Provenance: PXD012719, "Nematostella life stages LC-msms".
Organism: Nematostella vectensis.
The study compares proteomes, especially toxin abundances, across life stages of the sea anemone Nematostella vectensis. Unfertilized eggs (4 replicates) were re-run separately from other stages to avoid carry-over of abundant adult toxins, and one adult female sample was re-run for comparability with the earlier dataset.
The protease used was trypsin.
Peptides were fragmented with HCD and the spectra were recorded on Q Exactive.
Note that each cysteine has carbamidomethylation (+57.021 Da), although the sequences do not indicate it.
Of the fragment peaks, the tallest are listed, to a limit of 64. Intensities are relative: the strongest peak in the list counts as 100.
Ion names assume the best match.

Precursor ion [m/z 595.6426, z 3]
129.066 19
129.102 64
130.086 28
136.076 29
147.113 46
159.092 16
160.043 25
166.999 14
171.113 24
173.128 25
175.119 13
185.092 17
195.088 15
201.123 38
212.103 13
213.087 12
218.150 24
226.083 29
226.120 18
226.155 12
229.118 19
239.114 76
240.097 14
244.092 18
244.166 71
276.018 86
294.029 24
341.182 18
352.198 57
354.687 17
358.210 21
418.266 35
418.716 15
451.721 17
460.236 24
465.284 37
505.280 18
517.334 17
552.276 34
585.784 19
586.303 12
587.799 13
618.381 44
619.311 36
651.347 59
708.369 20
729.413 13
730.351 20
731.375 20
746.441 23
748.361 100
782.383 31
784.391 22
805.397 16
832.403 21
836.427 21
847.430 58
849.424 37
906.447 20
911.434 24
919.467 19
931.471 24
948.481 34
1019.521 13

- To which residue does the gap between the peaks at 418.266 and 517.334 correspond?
  The distance between the peaks is 99.068, which fits the residue mass of valine (V), 99.068.

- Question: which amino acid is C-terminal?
  Lysine [K].

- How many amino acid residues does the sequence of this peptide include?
  16 residues long.

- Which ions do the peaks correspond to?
  147.113	y1 +K
218.150	y2 +A
418.266	y4 +SI
517.334	y5 +V
618.381	y6 +T
746.441	y7 +Q
552.276	b5
651.347	b6 +V
782.383	b7 +M
911.434	b8 +E
784.391	b14^2
129.102	y1-18
130.086	y1-17
201.123	y2-17
729.413	y7-17

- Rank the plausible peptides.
  TAIHEVMEQQTVSIAK 0.99

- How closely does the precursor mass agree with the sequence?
  From the calculated m/z, 595.6452, an error of -4.4 ppm follows.

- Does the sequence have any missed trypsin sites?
  Count: 0.